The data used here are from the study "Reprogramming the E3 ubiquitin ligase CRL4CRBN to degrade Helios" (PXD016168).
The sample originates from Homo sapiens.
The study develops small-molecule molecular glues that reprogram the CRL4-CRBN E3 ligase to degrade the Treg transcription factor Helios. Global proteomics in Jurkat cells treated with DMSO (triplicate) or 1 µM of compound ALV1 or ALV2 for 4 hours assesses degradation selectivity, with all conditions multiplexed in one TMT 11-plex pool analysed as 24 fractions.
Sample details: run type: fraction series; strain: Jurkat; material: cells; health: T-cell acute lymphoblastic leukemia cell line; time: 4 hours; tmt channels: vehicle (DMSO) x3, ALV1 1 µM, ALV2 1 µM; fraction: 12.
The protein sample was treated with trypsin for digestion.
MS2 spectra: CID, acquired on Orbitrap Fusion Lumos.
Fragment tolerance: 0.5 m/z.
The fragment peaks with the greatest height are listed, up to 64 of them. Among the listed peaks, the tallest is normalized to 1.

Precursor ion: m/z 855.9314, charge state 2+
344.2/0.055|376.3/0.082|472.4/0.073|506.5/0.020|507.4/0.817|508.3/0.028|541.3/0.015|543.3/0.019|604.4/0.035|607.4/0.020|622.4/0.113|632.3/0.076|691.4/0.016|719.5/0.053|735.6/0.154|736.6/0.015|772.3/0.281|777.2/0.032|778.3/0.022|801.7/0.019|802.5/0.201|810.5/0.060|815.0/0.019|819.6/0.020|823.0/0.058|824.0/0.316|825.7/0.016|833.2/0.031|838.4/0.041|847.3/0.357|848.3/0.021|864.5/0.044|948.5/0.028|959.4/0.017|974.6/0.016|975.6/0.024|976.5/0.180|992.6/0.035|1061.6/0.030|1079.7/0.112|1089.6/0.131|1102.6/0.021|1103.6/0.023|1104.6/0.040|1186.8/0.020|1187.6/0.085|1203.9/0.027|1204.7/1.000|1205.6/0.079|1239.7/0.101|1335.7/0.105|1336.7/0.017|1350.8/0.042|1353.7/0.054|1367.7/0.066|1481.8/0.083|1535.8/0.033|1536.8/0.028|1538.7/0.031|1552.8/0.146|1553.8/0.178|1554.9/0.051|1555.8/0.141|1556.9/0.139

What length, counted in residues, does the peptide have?
10 residues in total.

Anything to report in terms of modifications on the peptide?
Yes - a TMT 6/10/11-plex tag on the N-terminus, carbamidomethylation on C3 and a TMT 6/10/11-plex tag on K10.

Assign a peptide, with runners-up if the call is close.
[TMT6plex]-NQC[Carbamidomethyl]SQELDMK[TMT6plex], high

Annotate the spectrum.
344.2 b1, 376.3 y1, 472.4 b2, 507.4 y2, 508.3 y2 13C, 622.4 y3, 632.3 b3, 691.4 a4, 719.5 b4, 735.6 y4, 736.6 y4 13C, 819.6 a5, 847.3 parent-H2O²⁺, 864.5 y5, 948.5 a6, 974.6 y6-H2O, 975.6 y6-NH3, 976.5 b6, 992.6 y6, 1079.7 y7, 1089.6 b7, 1187.6 b8-NH3, 1204.7 b8, 1205.6 b8 13C, 1239.7 y8, 1335.7 b9, 1336.7 b9 13C, 1350.8 y9-NH3, 1367.7 y9

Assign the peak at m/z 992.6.
m/z: 992.6 | Ion: y6 | Description: the last 6 residues (QELDMK), charge 1+